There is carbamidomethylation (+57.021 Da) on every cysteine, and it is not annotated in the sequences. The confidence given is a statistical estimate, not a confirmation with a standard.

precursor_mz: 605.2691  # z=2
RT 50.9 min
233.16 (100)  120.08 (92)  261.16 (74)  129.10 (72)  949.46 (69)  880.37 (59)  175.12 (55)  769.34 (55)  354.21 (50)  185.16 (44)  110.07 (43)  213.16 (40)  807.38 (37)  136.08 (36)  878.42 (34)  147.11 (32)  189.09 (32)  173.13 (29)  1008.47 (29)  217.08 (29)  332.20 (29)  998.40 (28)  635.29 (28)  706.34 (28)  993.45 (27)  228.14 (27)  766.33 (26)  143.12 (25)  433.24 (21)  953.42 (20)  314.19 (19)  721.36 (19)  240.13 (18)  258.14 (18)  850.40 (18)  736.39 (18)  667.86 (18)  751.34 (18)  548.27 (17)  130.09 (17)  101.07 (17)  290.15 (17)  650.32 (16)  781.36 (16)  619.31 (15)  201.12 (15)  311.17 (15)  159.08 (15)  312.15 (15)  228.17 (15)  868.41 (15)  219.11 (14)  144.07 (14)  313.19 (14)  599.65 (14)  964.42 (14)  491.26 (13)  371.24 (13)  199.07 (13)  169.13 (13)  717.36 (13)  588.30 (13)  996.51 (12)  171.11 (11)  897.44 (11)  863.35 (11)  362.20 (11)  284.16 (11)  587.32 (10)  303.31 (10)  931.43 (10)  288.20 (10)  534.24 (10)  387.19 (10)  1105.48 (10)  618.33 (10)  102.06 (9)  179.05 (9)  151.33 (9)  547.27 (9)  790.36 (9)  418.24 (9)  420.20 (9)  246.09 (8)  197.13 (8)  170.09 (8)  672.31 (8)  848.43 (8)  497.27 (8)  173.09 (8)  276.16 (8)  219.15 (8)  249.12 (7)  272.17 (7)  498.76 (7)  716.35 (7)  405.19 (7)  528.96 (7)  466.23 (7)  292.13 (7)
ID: DTINMTEEEK [99%]
Modifications: none | Molecular formula: C48H80N12O22S | Backbone bonds with an ion: 8 of 9 | Precursor neutral mass: 1208.524 Da
Identified fragments:
129.10 → y1-H2O
880.37 → y7
147.11 → y1
189.09 → a2
217.08 → b2
635.29 → y5
993.45 → y8
766.33 → y6
258.14 → y2-H2O
130.09 → y1-NH3
312.15 → b3-H2O
199.07 → b2-H2O
863.35 → y7-NH3
534.24 → y4
387.19 → y3-H2O
102.06 → imm(E)
276.16 → y2
405.19 → y3

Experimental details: Proteolysis: trypsin. MS/MS fragmentation: HCD.